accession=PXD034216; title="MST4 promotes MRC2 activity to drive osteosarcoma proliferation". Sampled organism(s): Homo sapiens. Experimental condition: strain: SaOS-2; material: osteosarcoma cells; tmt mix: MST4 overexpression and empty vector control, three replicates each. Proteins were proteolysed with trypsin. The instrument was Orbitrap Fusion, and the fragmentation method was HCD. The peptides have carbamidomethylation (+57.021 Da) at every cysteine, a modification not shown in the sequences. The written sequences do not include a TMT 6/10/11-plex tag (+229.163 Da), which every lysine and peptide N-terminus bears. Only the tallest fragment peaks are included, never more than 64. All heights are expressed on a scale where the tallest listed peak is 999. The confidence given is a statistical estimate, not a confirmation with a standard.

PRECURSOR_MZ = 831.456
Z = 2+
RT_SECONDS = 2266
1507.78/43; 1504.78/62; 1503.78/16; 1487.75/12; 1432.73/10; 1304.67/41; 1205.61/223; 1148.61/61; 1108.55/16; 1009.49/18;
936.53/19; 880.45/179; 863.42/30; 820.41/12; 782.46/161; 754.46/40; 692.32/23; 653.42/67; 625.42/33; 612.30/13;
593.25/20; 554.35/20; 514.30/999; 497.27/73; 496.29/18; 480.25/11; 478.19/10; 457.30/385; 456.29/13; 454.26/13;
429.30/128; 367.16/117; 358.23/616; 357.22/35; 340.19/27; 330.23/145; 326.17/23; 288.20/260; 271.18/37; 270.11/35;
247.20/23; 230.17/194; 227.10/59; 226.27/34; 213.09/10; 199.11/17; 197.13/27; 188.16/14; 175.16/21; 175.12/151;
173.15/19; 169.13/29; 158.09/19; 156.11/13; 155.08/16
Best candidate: QVPVEPGPDPELR
Assignment confidence: confident
Mods: only the fixed ones
Chemical formula: C71[13C]4H121N18[15N]O23
Calculated mass: 1660.8987 Da
Source protein: Reduced folate transporter (SLC19A1, P41440)
Location: 11-23
Protein's organism: Homo sapiens
Order taken from the database: P6-G7, P8-D9, P10-E11
Explained peaks: 155.08 int. PG, 158.09 y(1)-NH3+, 169.13 int. VP-CO, 175.12 y(1)+, 197.13 int. VP, 199.11 int. EP-CO, 213.09 int. PD, 227.10 int. EP, 230.17 tag ion, 270.11 int. GPD, 271.18 y(2)-NH3+, 288.20 y(2)+, 326.17 int. PVE, 330.23 a(1)+, 340.19 int. PEL, 358.23 b(1)+, 367.16 int. PGPD, 429.30 a(2)+, 457.30 b(2)+, 480.25 int. PVEPG, 496.29 y(4)-H2O+, 497.27 y(4)-NH3+, 514.30 y(4)+, 554.35 b(3)+, 593.25 int. PGPDPE, 612.30 y(5)-NH3+, 625.42 a(4)+, 653.42 b(4)+, 754.46 a(5)+, 782.46 b(5)+, 863.42 y(8)-NH3+, 880.45 y(8)+, 936.53 b(7)+, 1009.49 y(9)+, 1148.61 b(9)+, 1205.61 y(11)+, 1304.67 y(12)+